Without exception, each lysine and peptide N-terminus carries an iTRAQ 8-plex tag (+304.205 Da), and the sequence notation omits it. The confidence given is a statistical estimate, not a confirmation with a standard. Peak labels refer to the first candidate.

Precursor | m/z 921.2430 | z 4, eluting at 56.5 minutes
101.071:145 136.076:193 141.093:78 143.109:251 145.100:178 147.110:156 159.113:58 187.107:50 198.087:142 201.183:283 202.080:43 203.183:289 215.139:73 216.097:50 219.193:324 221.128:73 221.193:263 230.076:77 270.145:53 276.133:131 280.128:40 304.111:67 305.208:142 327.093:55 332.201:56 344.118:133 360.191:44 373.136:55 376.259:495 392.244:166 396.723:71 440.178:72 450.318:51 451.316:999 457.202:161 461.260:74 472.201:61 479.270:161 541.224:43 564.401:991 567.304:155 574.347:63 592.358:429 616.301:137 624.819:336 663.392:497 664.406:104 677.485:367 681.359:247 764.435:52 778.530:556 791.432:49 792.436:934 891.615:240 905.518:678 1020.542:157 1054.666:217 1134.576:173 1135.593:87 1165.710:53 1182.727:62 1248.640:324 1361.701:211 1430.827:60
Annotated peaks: 451.316 is y1 +K, 564.401 is y2 +L, 677.485 is y3 +L, 778.530 is y4 +T, 891.615 is y5 +L, 1054.666 is y6 +Y, 1182.727 is y7 +Q, 1430.827 is y9 +TF, 392.244 is b1 +S, 479.270 is b2 +S, 592.358 is b3 +I, 663.392 is b4 +A, 792.436 is b5 +E, 905.518 is b6 +L, 1020.542 is b7 +N(deam), 1134.576 is b8 +N, 1248.640 is b9 +N, 1361.701 is b10 +I, 1165.710 is y7-NH3, 461.260 is b2-H2O, 574.347 is b3-H2O, 159.113 is SV-CO internal, 187.107 is SV internal, 198.087 is QS-H2O internal, 202.080 is N(deam)N-CO internal, 215.139 is LT internal, 216.097 is QS internal, 230.076 is N(deam)N internal, 276.133 is FQ internal, 304.111 is SDT internal, 344.118 is N(deam)NN internal, 457.202 is LN(deam)NN internal, 472.201 is ELN(deam)N internal, 101.071 is immonium Q, 136.076 is immonium Y, 305.208 is intact tag
Candidate: SSIAELN(deam)NNIQSVSDTSSVTFQYLTLLK (0.90) / SSIAELNNN(deam)IQSVSDTSSVTFQYLTLLK (0.05) / SSIAELNN(deam)NIQSVSDTSSVTFQYLTLLK (0.05)
Modified residues: deamidation on N7
Mass error: -4.9 ppm
Explained intensity: 69%
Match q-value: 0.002
Observed mass: 3680.943 Da
Order not shown by the fragments: Q11-V19, T20-F21

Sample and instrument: Experimental condition: organism: Mus musculus; strain: C57BL/6; material: circulating small extracellular vesicles from blood; extract: ultracentrifugation-purified small extracellular vesicles, tryptic peptides; diet: control diet and high fat diet samples mixed (iTRAQ). Cleaved with trypsin. Instrument: Q Exactive.